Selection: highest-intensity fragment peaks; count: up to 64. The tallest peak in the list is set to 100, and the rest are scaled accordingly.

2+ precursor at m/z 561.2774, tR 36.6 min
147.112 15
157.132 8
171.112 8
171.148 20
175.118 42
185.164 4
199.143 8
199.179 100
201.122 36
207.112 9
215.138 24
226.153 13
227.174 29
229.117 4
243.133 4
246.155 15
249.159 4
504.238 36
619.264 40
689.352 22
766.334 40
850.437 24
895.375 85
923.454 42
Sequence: LIEFN(+0.98)EEAR
Posterior probability: 99%
Close rivals: none close
Modifications: deamidation on N5
Molecular formula: C49H76N12O18
Calculated monoisotopic mass: 1120.5401 Da
Precursor error: +0.2 ppm
Bond coverage: 6 of 8
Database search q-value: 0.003
Labelled peaks: 175.118 -> y1, 246.155 -> y2, 504.238 -> y4, 619.264 -> y5, 766.334 -> y6, 895.375 -> y7, 227.174 -> b2, 199.179 -> a2, 215.138 -> internal IE-28, 243.133 -> internal IE

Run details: Sample details: organism: Homo sapiens; material: dental calculus (archaeological); extract: SP3 protein extraction, trypsin digest. The digestion used trypsin. The instrument was Q Exactive.